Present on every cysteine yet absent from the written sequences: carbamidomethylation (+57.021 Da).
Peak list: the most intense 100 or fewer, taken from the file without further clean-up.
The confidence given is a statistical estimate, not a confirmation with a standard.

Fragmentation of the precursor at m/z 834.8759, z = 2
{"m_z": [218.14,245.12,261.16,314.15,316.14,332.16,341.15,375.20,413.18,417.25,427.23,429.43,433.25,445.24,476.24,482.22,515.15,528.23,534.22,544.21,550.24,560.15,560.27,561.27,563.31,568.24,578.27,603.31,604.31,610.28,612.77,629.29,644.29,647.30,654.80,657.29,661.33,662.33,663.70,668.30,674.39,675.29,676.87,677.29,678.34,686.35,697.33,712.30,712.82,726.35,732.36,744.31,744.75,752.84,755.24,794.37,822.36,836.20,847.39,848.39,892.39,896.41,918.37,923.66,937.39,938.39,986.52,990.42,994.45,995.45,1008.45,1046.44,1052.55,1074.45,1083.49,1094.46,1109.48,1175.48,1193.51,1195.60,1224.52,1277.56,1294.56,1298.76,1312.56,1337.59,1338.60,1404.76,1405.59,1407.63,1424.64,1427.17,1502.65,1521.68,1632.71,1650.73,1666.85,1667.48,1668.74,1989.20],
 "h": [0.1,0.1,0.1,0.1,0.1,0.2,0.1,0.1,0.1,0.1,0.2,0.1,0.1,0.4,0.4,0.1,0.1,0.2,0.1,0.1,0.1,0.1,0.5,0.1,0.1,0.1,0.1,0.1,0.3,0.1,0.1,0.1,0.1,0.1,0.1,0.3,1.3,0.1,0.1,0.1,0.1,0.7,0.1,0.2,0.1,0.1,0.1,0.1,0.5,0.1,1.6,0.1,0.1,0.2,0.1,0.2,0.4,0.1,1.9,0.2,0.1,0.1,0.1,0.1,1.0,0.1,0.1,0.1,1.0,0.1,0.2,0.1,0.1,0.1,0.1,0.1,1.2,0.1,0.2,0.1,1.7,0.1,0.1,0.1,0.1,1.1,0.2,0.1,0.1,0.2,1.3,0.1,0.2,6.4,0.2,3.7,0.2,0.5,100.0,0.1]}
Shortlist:
* FPSLDDFDAGQTEAR: 0.90
Molecular formula: C72H105N19O27
Precursor mass error: -3.3 ppm
Backbone bonds with an ion: 12 of 14
Source protein: Clathrin light chain (PDIGIT_LOCUS14218, A0A9W4XUE6)
Protein positions: 5-19
Species: Periconia digitata
Measured neutral mass: 1667.737 Da
Residues the ladder does not order: E13-R15
Fragment ions:
- 245.12: b2
- 314.15: b3-H2O
- 332.16: b3
- 375.20: y3
- 417.25: a4
- 427.23: b4-H2O
- 445.24: b4
- 476.24: y4
- 560.27: b5
- 561.27: b5 M+1
- 604.31: y5
- 612.77: y11^2+
- 644.29: y6-NH3
- 657.29: b6-H2O
- 661.33: y6
- 662.33: y6 M+1
- 675.29: b6
- 712.82: y13^2+
- 732.36: y7
- 752.84: y14-NH3^2+
- 794.37: a7
- 822.36: b7
- 847.39: y8
- 848.39: y8 M+1
- 937.39: b8
- 938.39: b8 M+1
- 990.42: b9-H2O
- 994.45: y9
- 995.45: y9 M+1
- 1109.48: y10
- 1175.48: b11-H2O
- 1193.51: b11
- 1224.52: y11
- 1294.56: b12
- 1337.59: y12
- 1338.60: y12 M+1
- 1405.59: b13-H2O
- 1424.64: y13
- 1521.68: y14
- 1668.74: prec

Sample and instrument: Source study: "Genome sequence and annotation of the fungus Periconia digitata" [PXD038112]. Taxonomy: Periconia digitata. Experimental condition: strain: Y3 (CNCM I-4278); material: mycelium. Digestion protease: trypsin. The peptides were measured on timsTOF Pro.